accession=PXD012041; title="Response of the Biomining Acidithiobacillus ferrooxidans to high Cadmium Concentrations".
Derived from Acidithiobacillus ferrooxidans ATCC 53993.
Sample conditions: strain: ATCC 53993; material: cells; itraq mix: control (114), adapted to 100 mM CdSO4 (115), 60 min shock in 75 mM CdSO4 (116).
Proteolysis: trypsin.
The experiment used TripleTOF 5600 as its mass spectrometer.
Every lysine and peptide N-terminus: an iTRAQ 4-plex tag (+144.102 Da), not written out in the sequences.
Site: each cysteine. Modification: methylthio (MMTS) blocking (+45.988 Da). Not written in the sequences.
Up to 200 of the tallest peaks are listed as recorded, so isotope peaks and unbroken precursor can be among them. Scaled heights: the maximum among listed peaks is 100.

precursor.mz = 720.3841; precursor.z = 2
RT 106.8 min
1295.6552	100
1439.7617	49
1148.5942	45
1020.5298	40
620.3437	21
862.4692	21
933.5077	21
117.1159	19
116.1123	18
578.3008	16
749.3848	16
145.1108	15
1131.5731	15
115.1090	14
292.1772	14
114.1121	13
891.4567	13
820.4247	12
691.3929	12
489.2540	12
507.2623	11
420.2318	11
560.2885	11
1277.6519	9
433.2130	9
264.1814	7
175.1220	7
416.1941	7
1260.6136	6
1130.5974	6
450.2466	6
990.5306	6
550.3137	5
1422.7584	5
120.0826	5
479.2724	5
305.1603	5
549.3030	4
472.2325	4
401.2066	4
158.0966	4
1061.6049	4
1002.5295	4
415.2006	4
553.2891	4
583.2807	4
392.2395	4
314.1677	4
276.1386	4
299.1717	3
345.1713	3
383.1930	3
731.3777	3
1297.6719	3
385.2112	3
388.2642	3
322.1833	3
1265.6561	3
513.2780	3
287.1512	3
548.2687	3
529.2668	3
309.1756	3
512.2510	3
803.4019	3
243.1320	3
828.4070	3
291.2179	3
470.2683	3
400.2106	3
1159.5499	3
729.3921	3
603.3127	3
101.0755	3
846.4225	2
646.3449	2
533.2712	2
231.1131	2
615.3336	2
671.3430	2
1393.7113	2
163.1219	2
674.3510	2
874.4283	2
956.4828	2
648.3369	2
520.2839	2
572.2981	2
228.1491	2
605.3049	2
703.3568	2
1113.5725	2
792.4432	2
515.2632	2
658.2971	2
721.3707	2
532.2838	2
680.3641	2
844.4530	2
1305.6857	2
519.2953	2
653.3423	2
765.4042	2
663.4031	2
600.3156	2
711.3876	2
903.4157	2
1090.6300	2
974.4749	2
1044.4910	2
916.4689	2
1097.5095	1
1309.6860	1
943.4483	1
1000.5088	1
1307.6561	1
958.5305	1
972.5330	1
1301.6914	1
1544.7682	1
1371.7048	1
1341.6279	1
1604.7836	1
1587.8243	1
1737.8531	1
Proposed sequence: FQSALEAVQFR
Certainty: 99%
Error: -10.7 ppm
Bond coverage: 10 of 10
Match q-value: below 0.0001
From protein: Malonyl CoA-acyl carrier protein transacylase (fabD, A0A2W1KDI2)
Protein positions: 213-223
Species: Acidithiobacillus ferrooxidans
Peak annotations: reporter = 114.1121, reporter = 115.1090, reporter = 116.1123, reporter = 117.1159, Imm-F = 120.0826, int. LE = 243.1320, a1 = 264.1814, b1 = 292.1772, y2-NH3 = 305.1603, int. ALE = 314.1677, y2 = 322.1833, a2 = 392.2395, b2 = 420.2318, y3-NH3 = 433.2130, y3 = 450.2466, a3 = 479.2724, b3-H2O = 489.2540, b3 = 507.2623, y4-NH3 = 532.2838, y4 = 549.3030, b4-H2O = 560.2885, b4 = 578.3008, y5-NH3 = 603.3127, y5 = 620.3437, b5-NH3 = 674.3510, b5 = 691.3929, prec-H2O++ = 711.3876, y6-H2O = 731.3777, y6 = 749.3848, b6-NH3 = 803.4019, b6 = 820.4247, y7-H2O = 844.4530, y7 = 862.4692, b7-NH3 = 874.4283, b7 = 891.4567, y8-NH3 = 916.4689, y8 = 933.5077, b8-H2O = 972.5330, b8 = 990.5306, y9-H2O = 1002.5295, y9 = 1020.5298, y10-H2O = 1130.5974, y10-NH3 = 1131.5731, y10 = 1148.5942, b10 = 1265.6561, prec = 1439.7617